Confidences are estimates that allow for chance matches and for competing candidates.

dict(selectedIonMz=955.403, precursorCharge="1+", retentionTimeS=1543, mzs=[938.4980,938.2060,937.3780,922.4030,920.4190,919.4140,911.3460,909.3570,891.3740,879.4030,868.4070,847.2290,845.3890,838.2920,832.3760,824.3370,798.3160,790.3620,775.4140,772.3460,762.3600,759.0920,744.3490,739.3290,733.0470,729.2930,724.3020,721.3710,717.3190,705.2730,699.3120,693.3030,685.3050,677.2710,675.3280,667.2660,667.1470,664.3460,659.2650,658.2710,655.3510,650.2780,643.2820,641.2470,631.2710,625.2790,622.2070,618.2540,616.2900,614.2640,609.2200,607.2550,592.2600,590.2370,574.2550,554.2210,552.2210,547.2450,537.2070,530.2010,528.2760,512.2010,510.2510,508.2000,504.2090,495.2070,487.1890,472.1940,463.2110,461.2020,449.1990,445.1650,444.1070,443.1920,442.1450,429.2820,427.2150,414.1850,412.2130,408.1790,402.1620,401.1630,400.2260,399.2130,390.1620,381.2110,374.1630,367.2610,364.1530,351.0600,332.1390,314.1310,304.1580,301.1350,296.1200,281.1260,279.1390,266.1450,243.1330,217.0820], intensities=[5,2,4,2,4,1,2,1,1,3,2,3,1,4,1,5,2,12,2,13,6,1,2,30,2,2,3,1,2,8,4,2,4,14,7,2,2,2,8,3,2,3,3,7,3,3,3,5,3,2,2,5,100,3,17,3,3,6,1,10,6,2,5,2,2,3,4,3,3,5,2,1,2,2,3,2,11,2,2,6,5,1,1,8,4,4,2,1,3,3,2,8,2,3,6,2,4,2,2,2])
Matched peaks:
y5: 592.26
y6: 739.33
y5-H2O: 574.26
b6: 677.27
b7-H2O: 772.35
b7: 790.36
int PSEL: 427.22
int PSE: 314.13
b6-H2O: 659.27
y6-CH4SO: 675.33
int PSE-H2O: 296.12
y3: 408.18
a7: 762.36
b4: 461.20
y2: 279.14
prec-H2O: 937.38
y3-H2O: 390.16
y4: 495.21
b3: 364.15
int EL: 243.13
b2: 217.08
b4-H2O: 443.19
Best candidate: SEFPSELM[Oxidation], probability 0.99
Matched intensity: 54% | Species: Homo sapiens | Measured neutral mass: 954.396 Da

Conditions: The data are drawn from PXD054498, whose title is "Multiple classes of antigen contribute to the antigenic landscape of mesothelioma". Sample source (organism): Homo sapiens. Conditions of this sample: material: pleural effusion cells; clinical group: epithelioid malignant pleural mesothelioma; extract: HLA class I peptides (W6/32 immunoprecipitation). No protease was used to prepare these peptides. MS instrument: Bruker Daltonics timsTOF series.